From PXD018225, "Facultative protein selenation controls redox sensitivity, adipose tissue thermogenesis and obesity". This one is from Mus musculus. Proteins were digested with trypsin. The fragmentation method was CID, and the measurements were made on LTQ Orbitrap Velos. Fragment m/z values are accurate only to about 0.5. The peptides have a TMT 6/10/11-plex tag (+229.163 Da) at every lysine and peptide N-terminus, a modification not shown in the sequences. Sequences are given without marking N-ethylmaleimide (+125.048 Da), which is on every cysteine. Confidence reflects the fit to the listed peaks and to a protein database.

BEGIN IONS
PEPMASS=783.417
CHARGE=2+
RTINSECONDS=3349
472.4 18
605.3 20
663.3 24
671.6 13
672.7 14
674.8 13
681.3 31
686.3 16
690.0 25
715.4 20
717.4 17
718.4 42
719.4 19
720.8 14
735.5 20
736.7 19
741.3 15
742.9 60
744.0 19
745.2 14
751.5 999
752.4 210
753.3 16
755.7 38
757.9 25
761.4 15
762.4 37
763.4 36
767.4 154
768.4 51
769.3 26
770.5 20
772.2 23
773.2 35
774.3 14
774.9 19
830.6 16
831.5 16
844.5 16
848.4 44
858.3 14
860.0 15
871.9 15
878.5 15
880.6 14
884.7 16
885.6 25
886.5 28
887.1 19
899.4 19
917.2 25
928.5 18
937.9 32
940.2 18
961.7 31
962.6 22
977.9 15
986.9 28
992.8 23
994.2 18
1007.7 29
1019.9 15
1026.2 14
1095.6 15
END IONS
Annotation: 751.5 is y3 +M[Oxidation]CK; 848.4 is y4 +P; 961.7 is y5 +L; 718.4 is b4; 719.4 is b4 13C; 752.4 is y3 13C
Matches:
* NFNLPM[Oxidation]CK, probable
PTMs: oxidation on M6 | Chemical formula: C64[13C]8H114N14[15N]2O18S2 | Theoretical neutral mass: 1564.8148 Da | Cleavages seen: 3 of 7 | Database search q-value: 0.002 | Protein's organism: Mus musculus | Precursor neutral mass: 1564.819 Da | Stretches of unproven order: N1-N3, M6-K8